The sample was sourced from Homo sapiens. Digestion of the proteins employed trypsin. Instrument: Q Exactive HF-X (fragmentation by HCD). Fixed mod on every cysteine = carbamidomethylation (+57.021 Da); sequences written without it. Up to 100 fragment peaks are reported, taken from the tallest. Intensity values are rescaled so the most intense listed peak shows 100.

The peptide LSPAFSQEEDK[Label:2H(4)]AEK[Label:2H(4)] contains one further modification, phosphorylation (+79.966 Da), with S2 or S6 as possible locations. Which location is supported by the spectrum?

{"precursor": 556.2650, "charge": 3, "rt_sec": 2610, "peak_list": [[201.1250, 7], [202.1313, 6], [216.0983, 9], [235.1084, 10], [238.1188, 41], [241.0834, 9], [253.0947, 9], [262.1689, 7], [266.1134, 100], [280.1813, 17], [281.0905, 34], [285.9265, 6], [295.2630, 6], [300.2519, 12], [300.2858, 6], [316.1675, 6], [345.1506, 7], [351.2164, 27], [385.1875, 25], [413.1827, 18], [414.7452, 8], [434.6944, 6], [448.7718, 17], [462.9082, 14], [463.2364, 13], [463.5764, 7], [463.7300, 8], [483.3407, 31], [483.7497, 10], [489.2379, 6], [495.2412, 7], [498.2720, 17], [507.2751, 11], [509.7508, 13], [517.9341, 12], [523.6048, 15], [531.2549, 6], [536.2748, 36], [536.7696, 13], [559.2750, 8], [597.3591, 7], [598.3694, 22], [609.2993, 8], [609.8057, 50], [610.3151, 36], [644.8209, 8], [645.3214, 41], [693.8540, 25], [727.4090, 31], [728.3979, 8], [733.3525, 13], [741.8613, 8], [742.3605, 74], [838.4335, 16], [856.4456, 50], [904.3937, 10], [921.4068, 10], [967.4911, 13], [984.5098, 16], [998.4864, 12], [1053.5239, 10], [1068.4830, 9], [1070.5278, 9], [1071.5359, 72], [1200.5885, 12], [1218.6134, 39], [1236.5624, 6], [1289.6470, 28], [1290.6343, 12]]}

The site that agrees with b2 at 281.0905, y9++ at 536.2748 and y9 at 1071.5359 is S2 and not S6. The modification resides on S2; written in full, LS[Phospho]PAFSQEEDK[Label:2H(4)]AEK[Label:2H(4)].

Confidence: 99%
Annotation: y9 1071.5359, y7 856.4456, y10++ 609.8057, y11++ 645.3214, y10 1218.6134, y9++ 536.2748, b2 281.0905, y4 483.3407, y6 727.4090, y11 1289.6470, y3 351.2164, y12++ 693.8540, y5 598.3694, y2 280.1813, b5-H3PO4 498.2720, y8 984.5098, y7-H2O 838.4335, parent-H3PO4+++ 523.6048, y12+++ 462.9082, y8-NH3 967.4911, y10-H2O 1200.5885, y9-H2O 1053.5239, y8-H2O++ 483.7497, int. FS 235.1084, a2 253.0947, int. SQ 216.0983, y2-H2O 262.1689, int. PAFSQ 531.2549, int. PAF 316.1675